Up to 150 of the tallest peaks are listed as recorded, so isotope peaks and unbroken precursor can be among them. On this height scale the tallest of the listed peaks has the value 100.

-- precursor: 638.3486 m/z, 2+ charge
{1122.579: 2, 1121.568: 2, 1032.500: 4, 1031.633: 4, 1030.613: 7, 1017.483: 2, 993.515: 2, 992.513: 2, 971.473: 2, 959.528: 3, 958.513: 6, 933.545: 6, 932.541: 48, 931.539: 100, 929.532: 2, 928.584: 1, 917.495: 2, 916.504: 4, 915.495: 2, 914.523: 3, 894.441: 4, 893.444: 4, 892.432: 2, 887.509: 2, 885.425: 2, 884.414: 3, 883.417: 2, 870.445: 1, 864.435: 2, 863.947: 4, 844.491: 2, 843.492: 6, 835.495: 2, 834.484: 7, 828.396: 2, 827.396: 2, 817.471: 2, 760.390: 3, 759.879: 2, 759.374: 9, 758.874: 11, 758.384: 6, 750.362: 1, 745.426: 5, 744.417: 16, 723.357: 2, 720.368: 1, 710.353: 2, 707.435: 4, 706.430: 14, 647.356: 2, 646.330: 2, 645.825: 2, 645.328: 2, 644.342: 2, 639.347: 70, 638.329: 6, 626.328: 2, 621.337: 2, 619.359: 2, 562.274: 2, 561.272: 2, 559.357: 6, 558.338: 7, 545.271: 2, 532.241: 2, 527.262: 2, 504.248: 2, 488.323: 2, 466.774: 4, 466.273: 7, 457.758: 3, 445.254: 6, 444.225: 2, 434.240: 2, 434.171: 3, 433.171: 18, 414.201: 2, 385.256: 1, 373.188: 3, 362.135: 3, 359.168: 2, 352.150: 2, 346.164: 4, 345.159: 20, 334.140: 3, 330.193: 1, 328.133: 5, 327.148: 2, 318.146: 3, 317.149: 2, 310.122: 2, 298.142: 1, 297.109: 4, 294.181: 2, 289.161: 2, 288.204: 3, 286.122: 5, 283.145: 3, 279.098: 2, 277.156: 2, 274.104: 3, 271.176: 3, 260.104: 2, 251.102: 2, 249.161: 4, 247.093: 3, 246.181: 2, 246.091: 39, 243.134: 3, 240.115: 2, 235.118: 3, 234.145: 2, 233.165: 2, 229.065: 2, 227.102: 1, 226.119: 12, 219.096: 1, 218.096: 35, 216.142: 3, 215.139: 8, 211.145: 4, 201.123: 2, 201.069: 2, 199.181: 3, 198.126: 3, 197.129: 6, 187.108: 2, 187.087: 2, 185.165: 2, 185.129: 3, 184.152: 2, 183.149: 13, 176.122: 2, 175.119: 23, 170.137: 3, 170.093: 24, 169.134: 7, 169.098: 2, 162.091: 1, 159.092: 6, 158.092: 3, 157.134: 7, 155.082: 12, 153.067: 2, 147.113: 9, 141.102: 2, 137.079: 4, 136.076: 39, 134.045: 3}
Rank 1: NMVPQFATVIR
Certainty: 0.99
PTMs: none; Elemental formula: C57H94N16O15S; Precursor error: +1.7 ppm; Share of listed intensity explained: 44%; Backbone bonds with an ion: 8 of 10; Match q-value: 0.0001; Precursor neutral mass: 1274.683 Da; Order not shown by the fragments: N1-M2, T8-V9
Interpreted peaks: 158.092 y1-NH3, 169.134 internal VP-CO, 175.119 y1, 176.122 y1 isotope, 197.129 internal VP, 198.126 internal PQ-CO, 201.123 internal TV, 218.096 a2, 226.119 internal PQ, 229.065 b2-NH3, 246.091 b2, 247.093 b2 isotope, 271.176 y2-NH3, 288.204 y2, 327.148 b3-H2O, 328.133 b3-NH3, 345.159 b3, 346.164 b3 isotope, 373.188 internal PQF, 444.225 internal PQFA, 457.758 y8-NH3++, 466.273 y8++, 466.774 y8++ isotope, 488.323 y4, 545.271 internal PQFAT, 559.357 y5, 644.342 internal PQFATV, 706.430 y6, 707.435 y6 isotope, 834.484 y7, 835.495 y7 isotope, 931.539 y8, 932.541 y8 isotope, 933.545 y8 2nd isotope, 971.473 b9-NH3, 1030.613 y9

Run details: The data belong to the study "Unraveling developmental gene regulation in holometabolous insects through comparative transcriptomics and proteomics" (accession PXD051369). Source organism: Bombyx mori. Sample conditions: material: whole animal; time: egg, freshly laid (white); stage: egg. Digestion enzyme: trypsin. Fragmentation: HCD; instrument: Orbitrap Exploris 480.